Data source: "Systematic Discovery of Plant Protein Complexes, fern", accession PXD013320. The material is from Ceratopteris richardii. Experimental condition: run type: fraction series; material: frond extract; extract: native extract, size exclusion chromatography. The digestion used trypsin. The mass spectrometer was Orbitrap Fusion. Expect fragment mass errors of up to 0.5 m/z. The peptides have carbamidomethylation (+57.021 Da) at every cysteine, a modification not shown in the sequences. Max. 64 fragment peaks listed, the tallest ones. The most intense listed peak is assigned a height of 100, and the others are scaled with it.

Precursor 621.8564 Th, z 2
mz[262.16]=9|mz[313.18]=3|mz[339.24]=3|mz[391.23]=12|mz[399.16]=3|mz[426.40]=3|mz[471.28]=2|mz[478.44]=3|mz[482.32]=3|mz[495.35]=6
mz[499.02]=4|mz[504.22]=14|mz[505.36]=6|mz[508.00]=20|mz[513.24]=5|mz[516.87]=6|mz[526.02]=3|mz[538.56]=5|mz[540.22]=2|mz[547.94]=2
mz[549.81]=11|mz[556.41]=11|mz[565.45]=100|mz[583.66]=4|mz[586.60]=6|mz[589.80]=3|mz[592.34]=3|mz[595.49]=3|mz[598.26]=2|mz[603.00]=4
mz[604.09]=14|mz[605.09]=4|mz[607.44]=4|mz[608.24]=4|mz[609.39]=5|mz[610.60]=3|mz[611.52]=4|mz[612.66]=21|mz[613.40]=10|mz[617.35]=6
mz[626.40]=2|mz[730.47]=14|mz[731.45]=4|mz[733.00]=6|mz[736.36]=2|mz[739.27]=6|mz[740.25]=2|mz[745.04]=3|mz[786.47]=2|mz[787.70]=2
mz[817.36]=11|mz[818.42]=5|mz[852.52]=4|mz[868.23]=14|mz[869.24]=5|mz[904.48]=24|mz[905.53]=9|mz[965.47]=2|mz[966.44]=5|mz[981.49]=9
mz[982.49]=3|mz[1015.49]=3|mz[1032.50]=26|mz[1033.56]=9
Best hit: LPQSSILLESR (99%)
Elemental formula: C54H95N15O18 | Calculated monoisotopic mass: 1241.6980 Da | Error: +0.2 ppm | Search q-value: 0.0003 | From protein: Amine oxidase domain-containing protein (KP509_30G068700, A0A8T2R5S4) | Observed mass: 1241.698 Da | Residues the ladder does not order: S10-R11
Peak assignments: y2 262.16; b3 339.24; y3 391.23; y4 504.22; y4 M+1 505.36; b5 513.24; y10-H2O^2 556.41; y10^2 565.45; precursor-H2O^2 612.66; y5 617.35; b6 626.40; y6 730.47; y6 M+1 731.45; y7 817.36; y7 M+1 818.42; b8 852.52; y8 904.48; y8 M+1 905.53; b9 981.49; b9 M+1 982.49; y9-NH3 1015.49; y9 1032.50; y9 M+1 1033.56